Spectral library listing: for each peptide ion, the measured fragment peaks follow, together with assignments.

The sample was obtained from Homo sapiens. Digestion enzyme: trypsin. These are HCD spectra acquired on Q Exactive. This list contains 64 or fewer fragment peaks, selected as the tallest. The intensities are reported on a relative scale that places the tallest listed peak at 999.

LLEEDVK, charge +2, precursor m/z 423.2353
60.045 <35>; 70.066 <80>; 71.086 <24>; 72.081 <123> = imm V; 74.061 <28>; 80.948 <36>; 84.045 <33> = imm E-H2O; 84.081 <123> = imm K-NH3;
86.061 <35>; 86.097 <999> = imm L/I; 101.071 <26>; 102.055 <39> = imm E; 104.071 <36>; 110.072 <35>; 111.117 <31>; 114.055 <37>;
120.081 <122>; 122.081 <38>; 129.102 <146> = y1-H2O; 130.086 <70> = y1-NH3; 136.075 <29>; 143.117 <31>; 146.081 <16>; 147.112 <142> = y1;
149.023 <65>; 157.083 <66>; 175.119 <34>; 187.107 <19>; 189.086 <33>; 199.180 <219> = a2; 215.139 <30> = internal LE-CO; 217.081 <11>;
227.175 <32> = b2; 233.165 <29>; 235.154 <18>; 241.081 <23>; 243.132 <36> = internal LE; 244.165 <41>; 246.181 <126> = y2; 251.046 <11>;
258.144 <26>; 286.909 <11>; 292.927 <21>; 297.065 <28>; 346.123 <11>; 356.109 <44> = internal EED-H2O; 361.210 <32> = y3; 364.295 <17>;
374.119 <47> = internal EED; 375.171 <16>; 386.914 <11>; 387.214 <22>; 392.687 <56>; 393.184 <29>; 487.203 <18> = internal LEED; 490.248 <19> = y4;
587.314 <29>; 601.282 <26> = y5-H2O; 619.291 <86> = y5; 732.373 <43> = y6
Match confidence: confident

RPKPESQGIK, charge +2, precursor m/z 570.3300
84.045 <99> = imm E-H2O; 84.081 <447> = imm K-NH3; 86.060 <227>; 86.097 <567> = imm L/I; 101.072 <141> = imm Q; 102.056 <98> = imm E; 110.072 <448>; 112.088 <112> = imm R-NH3;
115.087 <114>; 127.086 <78>; 129.102 <717> = y1-H2O; 130.086 <615> = y1-NH3; 143.118 <105>; 147.113 <999> = y1; 149.024 <56>; 157.108 <351>;
173.056 <83>; 175.119 <149>; 216.098 <55> = internal SQ; 227.103 <107> = internal PE; 254.161 <348> = b2; 260.197 <243> = y2; 314.136 <56> = internal PES; 315.167 <96>;
317.217 <225> = y3; 356.709 <55>; 382.257 <143> = b3; 411.678 <94>; 412.180 <186>; 422.726 <97>; 423.217 <97>; 431.728 <161> = b8-H2O++;
432.222 <193> = b8-NH3++; 440.736 <204> = b8++; 440.847 <128>; 458.858 <135>; 460.708 <151>; 474.769 <143>; 482.226 <98>; 483.283 <332>;
488.765 <57> = b9-NH3++; 496.223 <122>; 497.279 <107> = b9++; 530.250 <102>; 532.312 <112> = y5; 540.804 <132>; 549.787 <137>; 550.296 <113>;
552.245 <109>; 560.263 <116>; 561.248 <104>; 561.328 <183> = precursor-H2O++; 561.818 <431> = precursor-NH3++; 608.351 <208> = b5; 712.410 <52>; 758.402 <184> = y7;
823.347 <126>; 852.468 <149> = a8; 863.438 <111> = b8-NH3; 880.461 <488> = b8; 882.449 <83>; 965.552 <423> = y9-H2O; 983.547 <99> = y9; 993.548 <302> = b9
Match confidence: confident

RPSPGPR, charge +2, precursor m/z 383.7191
59.050 <42>; 70.066 <999> = imm P; 72.081 <89>; 74.061 <43>; 84.045 <52>; 84.081 <79>; 86.061 <238>; 86.097 <642>;
91.055 <63>; 101.071 <255>; 106.086 <82>; 110.072 <40>; 112.087 <175> = imm R-NH3; 115.087 <95>; 117.091 <56>; 120.081 <80>;
127.086 <81>; 129.066 <110>; 129.103 <89>; 136.076 <388>; 143.081 <74>; 143.118 <290>; 147.113 <43>; 155.081 <111>;
158.092 <63> = y1-NH3; 171.076 <98>; 171.113 <53>; 175.119 <223> = y1; 226.118 <38>; 232.140 <146>; 235.141 <72>; 244.165 <84>;
270.949 <296>; 272.170 <55> = y2; 272.945 <53>; 288.959 <141>; 290.956 <69>; 295.634 <106>; 296.132 <52>; 298.621 <65>;
301.188 <61>; 320.176 <372>; 325.649 <62>; 329.192 <211> = y3; 354.197 <55>; 362.844 <72>; 363.178 <38>; 364.935 <198>;
366.932 <51>; 374.668 <62>; 374.714 <41> = precursor-H2O++; 396.187 <59>; 416.224 <40>; 438.246 <53> = b4; 458.714 <73>; 459.701 <51>;
468.268 <74>; 469.276 <99>; 495.266 <94> = b5; 524.247 <69>; 526.299 <114>; 603.312 <59>; 610.332 <48> = y6; 639.345 <81>
Match confidence: fairly confident

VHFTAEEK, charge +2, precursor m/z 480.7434
70.066 <294>; 72.082 <396> = imm V; 84.045 <77> = imm E-H2O; 84.081 <359> = imm K-NH3; 86.061 <49>; 86.097 <140>; 88.040 <44>; 101.071 <36>;
102.055 <153> = imm E; 110.072 <823> = imm H; 112.087 <28>; 120.081 <153> = imm F; 127.087 <131>; 129.102 <428> = y1-H2O; 130.086 <279> = y1-NH3; 138.067 <35>;
143.117 <29>; 147.113 <409> = y1; 149.023 <51>; 164.118 <131>; 166.061 <807>; 171.076 <29>; 173.092 <49> = internal TA; 175.119 <212>;
177.102 <51>; 186.123 <86>; 201.087 <95> = internal AE; 209.140 <340> = a2; 220.108 <386>; 223.064 <37>; 228.135 <32>; 231.112 <46> = internal FT-H2O;
237.134 <999> = b2; 237.619 <80>; 240.134 <127>; 249.123 <80> = internal FT; 257.139 <151> = internal HF-CO; 258.144 <395> = y2-H2O; 259.093 <29> = internal EE; 274.157 <31>;
274.187 <551>; 276.156 <293> = y2; 276.185 <31>; 285.134 <239> = internal HF; 302.148 <123>; 330.129 <37> = internal AEE; 335.170 <28>; 384.203 <125> = b3;
387.186 <153> = y3-H2O; 405.198 <38> = y3; 422.207 <87> = y7-H2O++; 431.210 <467> = y7++; 449.197 <36>; 457.218 <28> = internal HFTA; 474.229 <30>; 476.239 <157> = y4;
577.282 <207> = y5; 586.275 <113>; 613.405 <33>; 614.408 <35>; 685.389 <302>; 706.329 <41>; 724.350 <385> = y6; 861.411 <30> = y7
Match confidence: confident